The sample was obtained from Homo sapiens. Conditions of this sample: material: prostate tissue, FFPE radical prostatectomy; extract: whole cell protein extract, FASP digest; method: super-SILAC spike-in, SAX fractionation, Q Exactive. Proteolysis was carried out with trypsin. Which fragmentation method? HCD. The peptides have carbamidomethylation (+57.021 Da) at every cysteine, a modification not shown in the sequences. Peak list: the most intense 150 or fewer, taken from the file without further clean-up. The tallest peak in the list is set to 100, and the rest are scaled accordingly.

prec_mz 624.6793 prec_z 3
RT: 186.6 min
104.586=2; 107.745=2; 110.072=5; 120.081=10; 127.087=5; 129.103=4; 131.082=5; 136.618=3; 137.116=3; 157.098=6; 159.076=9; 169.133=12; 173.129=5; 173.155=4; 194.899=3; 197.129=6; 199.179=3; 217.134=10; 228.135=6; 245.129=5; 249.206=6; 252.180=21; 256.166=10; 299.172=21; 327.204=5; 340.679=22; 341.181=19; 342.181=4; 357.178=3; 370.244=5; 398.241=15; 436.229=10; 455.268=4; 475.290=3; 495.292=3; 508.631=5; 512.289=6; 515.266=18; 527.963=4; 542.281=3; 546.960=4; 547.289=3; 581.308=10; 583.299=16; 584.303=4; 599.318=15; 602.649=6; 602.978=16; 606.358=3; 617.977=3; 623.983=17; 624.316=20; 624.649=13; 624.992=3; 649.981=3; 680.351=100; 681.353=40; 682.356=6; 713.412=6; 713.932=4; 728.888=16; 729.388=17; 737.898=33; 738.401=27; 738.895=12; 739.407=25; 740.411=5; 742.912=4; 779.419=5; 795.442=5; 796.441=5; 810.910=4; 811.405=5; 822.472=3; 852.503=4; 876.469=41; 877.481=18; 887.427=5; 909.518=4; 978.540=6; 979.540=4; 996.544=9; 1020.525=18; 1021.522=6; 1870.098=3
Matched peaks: y4 = 436.23, y5 +F = 583.30, y6 +P = 680.35, y6^2+ = 340.68, y7 +V = 779.42, y8 +P = 876.47, y10 +GS = 1020.53, y14^2+ = 737.90, b2 +VG = 157.10, b3 +V = 256.17, b4 +A = 327.20, b5 +A = 398.24, b6 +P = 495.29, b9 +PFL = 852.50, b10 +G = 909.52, b11 +S = 996.54, y14-H2O^2+ = 728.89, y14-NH3^2+ = 729.39, b11-H2O = 978.54, a2 = 129.10, a5 = 370.24, int(PV-CO) = 169.13, int(PV) = 197.13, int(PF-CO) = 217.13, int(GVA) = 228.14, int(PF) = 245.13, int(GVAA) = 299.17, int(GSPV) = 341.18, int(PPF) = 342.18, int(PPFL) = 455.27, int(PPFLG) = 512.29, int(PPFLGS) = 599.32, imm(F) = 120.08, y5 13C = 584.30, y6 13C = 681.35, y6 13C2 = 682.36, y14^2+ 13C = 738.40, b11-H2O 13C = 979.54, y10 13C = 1021.52
Top candidate: VGVAAPPFLGSPVPFGGFR
Confidence in the match: 99%
Precursor error: +3.6 ppm | Taxon: Homo sapiens